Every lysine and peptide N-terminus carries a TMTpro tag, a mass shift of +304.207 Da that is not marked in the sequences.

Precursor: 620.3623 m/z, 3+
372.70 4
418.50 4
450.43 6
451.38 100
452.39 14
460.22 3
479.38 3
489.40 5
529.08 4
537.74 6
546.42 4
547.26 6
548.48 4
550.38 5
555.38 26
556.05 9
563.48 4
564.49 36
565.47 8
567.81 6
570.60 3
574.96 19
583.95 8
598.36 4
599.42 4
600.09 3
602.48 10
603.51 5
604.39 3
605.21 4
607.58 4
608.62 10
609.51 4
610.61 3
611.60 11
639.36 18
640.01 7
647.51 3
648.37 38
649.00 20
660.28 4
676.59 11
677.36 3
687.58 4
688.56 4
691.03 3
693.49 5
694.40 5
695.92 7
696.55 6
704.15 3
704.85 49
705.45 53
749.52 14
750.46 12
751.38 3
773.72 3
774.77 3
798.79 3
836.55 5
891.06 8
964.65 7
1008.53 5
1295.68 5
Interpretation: LALFSGDTGEIK, probability 99%
Modified residues: only the fixed ones
Formula: C72[13C]14H141N15[15N]4O25
Backbone bonds with an ion: 9 of 11
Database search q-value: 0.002
From protein: RuvB-like 2 (RUVBL2, Q9Y230)
Observed mass: 1858.065 Da
Peptide ends: one end was not made by the enzyme
Interpreted peaks: 451.38 -> y1; 452.39 -> y1 13C; 489.40 -> b2; 555.38 -> b8 2+; 556.05 -> y8 2+; 564.49 -> y2; 565.47 -> y2 13C; 574.96 -> b9-H2O 2+; 583.95 -> b9 2+; 602.48 -> b3; 603.51 -> b3 13C; 639.36 -> b10-H2O 2+; 648.37 -> b10 2+; 693.49 -> y3; 704.85 -> b11 2+; 749.52 -> b4; 836.55 -> b5; 1008.53 -> b7; 1295.68 -> b10

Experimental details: Species: Homo sapiens. Sample details: strain: HEK293T; material: cultured cells; extract: AHA-labelled newly synthesized proteins, streptavidin enrichment. The protease here was trypsin. How were the spectra acquired? On Orbitrap Fusion Lumos, using CID. The fragment scans are low resolution (about ±0.5 m/z).